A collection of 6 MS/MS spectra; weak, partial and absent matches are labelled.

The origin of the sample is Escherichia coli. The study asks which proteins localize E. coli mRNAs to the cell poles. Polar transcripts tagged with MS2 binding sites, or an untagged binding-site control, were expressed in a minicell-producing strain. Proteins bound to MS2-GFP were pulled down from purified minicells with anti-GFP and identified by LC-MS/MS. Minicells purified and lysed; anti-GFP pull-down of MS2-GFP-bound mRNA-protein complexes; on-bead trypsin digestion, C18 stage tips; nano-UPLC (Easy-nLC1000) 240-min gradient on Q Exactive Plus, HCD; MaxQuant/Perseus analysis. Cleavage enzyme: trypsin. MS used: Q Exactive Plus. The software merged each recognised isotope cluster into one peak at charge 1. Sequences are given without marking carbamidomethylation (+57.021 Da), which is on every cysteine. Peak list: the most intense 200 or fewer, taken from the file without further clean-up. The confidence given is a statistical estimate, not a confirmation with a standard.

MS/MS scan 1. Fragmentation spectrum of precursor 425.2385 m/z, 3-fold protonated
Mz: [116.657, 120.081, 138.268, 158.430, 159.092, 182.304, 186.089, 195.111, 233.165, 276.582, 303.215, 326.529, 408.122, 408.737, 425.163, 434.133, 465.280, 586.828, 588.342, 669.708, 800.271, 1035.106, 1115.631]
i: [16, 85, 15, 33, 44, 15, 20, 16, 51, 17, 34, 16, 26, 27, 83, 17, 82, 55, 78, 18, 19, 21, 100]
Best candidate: TGWLDTVAVRR
Confidence: very likely, 90%
Close rivals: none found
Peak assignments: 408.737: y7^2+ | 465.280: y8^2+ +L | 1115.631: y9 +W | 586.828: y10^2+ +G | 159.092: imm(W)

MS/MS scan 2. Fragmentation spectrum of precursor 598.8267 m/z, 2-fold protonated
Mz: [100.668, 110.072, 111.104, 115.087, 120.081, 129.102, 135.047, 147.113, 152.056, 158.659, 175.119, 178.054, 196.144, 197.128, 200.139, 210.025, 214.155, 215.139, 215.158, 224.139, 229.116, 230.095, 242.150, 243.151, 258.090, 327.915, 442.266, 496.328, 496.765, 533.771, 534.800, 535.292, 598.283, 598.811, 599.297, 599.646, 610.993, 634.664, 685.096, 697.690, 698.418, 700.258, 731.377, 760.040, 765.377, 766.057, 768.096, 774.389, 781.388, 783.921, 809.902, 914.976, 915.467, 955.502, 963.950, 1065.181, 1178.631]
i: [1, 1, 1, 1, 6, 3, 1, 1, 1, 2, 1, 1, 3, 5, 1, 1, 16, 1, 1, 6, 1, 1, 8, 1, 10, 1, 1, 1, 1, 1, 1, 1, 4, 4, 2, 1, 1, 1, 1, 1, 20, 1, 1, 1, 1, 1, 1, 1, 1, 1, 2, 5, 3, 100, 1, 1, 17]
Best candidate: QLPCPAELLR
Confidence: very likely, 90%
Close rivals: none found
Peak assignments: 175.119: y1 +R | 698.418: y6 | 955.502: y8 +PC | 534.800: y9^2+ +L | 242.150: b2 +QL | 224.139: b2-H2O | 214.155: a2 | 230.095: internal-PC-CO | 258.090: internal-PC | 215.158: a2 iso1 | 243.151: b2 iso1

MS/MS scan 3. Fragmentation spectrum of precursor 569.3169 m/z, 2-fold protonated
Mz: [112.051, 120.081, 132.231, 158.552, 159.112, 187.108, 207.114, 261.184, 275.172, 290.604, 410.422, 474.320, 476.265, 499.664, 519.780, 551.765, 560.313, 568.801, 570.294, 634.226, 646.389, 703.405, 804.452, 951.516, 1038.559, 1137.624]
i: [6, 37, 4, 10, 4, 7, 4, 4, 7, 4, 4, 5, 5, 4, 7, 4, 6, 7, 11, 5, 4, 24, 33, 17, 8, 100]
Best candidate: VSFTGGVASGKK
Confidence: very likely, 90%
Close rivals: none found
Peak assignments: 646.389: y7 | 703.405: y8 +G | 804.452: y9 +T | 951.516: y10 +F | 476.265: y10^2+ | 1038.559: y11 +S | 519.780: y11^2+ | 187.108: b2 +VS | 159.112: a2 | 560.313: prec-H2O^2+ | 1137.624: prec | 120.081: imm(F)

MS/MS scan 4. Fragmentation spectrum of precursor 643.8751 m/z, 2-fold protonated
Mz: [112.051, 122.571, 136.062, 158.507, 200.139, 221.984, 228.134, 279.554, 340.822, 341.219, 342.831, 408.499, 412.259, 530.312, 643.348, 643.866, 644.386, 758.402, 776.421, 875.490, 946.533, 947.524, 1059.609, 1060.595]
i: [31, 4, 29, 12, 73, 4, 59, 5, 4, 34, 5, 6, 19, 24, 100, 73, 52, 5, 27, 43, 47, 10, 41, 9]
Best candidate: NIIAVSSGKGGVGK
Confidence: very likely, 90%
Close rivals: none found
Peak assignments: 776.421: y9 | 875.490: y10 +V | 946.533: y11 +A | 1059.609: y12 +I | 530.312: y12^2+ | 228.134: b2 +NI | 341.219: b3 +I | 412.259: b4 +A | 758.402: y9-H2O | 200.139: a2

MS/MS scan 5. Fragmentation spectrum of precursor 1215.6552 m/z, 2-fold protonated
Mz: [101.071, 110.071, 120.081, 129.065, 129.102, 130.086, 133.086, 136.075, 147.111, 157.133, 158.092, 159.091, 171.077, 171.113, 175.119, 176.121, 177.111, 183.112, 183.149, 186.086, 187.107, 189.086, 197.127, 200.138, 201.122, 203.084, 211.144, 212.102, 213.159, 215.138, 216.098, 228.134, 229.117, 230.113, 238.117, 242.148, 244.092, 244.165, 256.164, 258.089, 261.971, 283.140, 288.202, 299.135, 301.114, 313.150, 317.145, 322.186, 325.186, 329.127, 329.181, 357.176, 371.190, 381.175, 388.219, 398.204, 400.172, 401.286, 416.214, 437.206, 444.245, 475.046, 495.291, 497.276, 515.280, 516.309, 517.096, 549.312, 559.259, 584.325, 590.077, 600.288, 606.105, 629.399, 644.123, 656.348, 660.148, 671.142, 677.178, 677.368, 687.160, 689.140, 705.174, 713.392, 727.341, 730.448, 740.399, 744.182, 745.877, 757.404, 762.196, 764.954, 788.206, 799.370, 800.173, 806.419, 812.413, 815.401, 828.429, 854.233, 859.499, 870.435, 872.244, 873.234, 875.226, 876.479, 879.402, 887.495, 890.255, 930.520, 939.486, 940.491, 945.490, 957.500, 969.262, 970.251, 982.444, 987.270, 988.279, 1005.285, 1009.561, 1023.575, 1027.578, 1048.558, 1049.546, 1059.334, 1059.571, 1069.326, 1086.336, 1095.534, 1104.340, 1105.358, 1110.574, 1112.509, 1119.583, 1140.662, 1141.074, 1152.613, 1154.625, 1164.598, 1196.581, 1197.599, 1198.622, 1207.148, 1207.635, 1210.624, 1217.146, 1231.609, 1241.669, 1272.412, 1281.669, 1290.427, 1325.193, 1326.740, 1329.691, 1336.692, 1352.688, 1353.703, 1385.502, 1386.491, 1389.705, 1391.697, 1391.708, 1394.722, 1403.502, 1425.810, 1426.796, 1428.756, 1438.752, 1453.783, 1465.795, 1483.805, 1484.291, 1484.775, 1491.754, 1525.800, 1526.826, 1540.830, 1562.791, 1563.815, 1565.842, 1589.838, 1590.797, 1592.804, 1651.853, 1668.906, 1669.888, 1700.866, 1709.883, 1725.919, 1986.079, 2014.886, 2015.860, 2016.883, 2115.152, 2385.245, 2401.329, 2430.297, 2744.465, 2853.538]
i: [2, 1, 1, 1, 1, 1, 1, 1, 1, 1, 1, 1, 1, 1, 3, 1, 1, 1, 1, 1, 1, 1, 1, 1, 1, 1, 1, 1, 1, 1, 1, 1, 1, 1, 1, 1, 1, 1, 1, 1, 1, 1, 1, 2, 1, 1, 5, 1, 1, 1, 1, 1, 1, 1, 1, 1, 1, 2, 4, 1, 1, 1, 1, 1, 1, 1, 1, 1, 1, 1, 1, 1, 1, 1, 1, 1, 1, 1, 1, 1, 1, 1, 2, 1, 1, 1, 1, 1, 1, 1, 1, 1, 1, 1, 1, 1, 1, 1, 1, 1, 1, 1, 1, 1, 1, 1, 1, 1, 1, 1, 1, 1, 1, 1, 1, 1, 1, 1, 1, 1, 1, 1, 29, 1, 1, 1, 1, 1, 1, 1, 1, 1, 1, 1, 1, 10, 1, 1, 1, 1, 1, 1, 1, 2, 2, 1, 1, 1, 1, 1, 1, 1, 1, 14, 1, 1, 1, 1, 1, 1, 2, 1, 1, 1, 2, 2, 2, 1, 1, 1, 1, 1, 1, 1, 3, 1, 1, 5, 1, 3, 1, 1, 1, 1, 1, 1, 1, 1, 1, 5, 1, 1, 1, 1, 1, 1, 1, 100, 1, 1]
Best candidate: SVEELNTELLNLLREQFNLR
Confidence: toss-up, 60%
Close rivals: none found
Peak assignments: 175.119: y1 +R | 288.202: y2 +L | 549.312: y4 +FN | 677.368: y5 +Q | 806.419: y6 +E | 764.954: y12^2+ | 1986.079: y16 | 2115.152: y17 +E | 187.107: b2 +SV | 158.092: y1-NH3 | 945.490: y7-NH3 | 1110.574: b10-H2O | 1119.583: b19-H2O^2+ | 1207.148: prec-NH3^2+ | 2430.297: prec | 101.071: imm(Q) | 120.081: imm(F) | 176.121: y1 iso1

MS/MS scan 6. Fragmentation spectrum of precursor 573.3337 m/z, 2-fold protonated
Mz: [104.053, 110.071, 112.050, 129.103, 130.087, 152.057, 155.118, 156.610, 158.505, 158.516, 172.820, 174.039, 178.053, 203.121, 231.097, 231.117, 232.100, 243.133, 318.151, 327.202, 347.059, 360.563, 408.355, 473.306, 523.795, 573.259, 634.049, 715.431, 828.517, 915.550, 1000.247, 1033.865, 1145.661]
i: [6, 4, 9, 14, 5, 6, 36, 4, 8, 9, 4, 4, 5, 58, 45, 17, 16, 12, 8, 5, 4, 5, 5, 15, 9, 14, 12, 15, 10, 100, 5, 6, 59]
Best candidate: VMSLLEPTKK
Confidence: near certain, 99%
Close rivals: none found
Peak assignments: 473.306: y4 | 715.431: y6 +LE | 828.517: y7 +L | 915.550: y8 +S | 523.795: y9^2+ +M | 231.117: b2 +VM | 318.151: b3 +S | 129.103: y1-H2O | 130.087: y1-NH3 | 203.121: a2 | 1145.661: prec | 243.133: internal-LE | 327.202: internal-PTK | 104.053: imm(M)